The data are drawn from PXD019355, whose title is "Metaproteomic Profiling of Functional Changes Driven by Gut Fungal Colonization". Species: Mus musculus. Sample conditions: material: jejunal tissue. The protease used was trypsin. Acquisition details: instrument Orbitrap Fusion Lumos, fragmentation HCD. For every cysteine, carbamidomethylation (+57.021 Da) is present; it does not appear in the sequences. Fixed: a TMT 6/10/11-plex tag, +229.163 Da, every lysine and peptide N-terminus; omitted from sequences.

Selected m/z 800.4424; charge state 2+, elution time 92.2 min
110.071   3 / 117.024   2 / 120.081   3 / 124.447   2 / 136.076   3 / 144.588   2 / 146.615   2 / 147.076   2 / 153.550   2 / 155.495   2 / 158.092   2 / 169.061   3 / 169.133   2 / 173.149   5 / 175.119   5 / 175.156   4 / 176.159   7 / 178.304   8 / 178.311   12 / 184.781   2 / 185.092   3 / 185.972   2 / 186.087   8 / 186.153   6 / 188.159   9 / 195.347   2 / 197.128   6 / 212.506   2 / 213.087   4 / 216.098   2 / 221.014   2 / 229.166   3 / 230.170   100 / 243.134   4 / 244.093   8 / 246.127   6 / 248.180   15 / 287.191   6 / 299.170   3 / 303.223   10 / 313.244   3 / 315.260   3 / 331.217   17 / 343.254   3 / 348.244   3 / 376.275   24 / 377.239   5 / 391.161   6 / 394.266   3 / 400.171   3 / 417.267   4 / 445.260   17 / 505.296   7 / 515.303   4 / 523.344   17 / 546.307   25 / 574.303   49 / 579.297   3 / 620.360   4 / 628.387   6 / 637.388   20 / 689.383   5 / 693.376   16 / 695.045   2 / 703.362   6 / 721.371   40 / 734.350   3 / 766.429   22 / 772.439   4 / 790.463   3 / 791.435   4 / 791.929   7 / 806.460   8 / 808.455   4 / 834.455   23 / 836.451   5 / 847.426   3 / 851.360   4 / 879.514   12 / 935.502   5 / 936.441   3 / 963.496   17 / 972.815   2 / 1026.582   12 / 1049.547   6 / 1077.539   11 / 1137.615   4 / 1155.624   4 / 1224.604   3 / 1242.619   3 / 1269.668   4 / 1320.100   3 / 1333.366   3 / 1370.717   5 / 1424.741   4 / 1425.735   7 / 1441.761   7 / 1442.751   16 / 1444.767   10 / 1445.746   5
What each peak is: 120.081 imm. F, 216.098 int. NE-CO, 230.170 intact tag, 243.134 int. LE, 244.093 int. NE, 303.223 a1, 331.217 b1, 376.275 y1, 391.161 int. NEF, 417.267 a2, 445.260 b2, 523.344 y2, 546.307 a3, 574.303 b3, 620.360 y3-NH3, 637.388 y3, 693.376 a4, 703.362 b4-H2O, 721.371 b4, 766.429 y4, 791.435 parent-H2O²⁺, 791.929 parent-NH3²⁺, 806.460 a5, 834.455 b5, 879.514 y5, 935.502 a6, 963.496 b6, 1026.582 y6, 1049.547 a7, 1077.539 b7, 1137.615 y7-H2O, 1155.624 y7, 1224.604 b8, 1269.668 y8
Sequence: TNEFLENFK (confidence 99%)
Modified residues: only the fixed ones
Elemental formula: C68[13C]8H116N14[15N]2O21
Explained intensity: 64%
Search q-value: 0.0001
Protein: Protein NipSnap homolog 3B (Nipsnap3b, Q9CQE1)
Protein positions: 49-57
Taxon: Mus musculus
Neutral mass: 1598.870 Da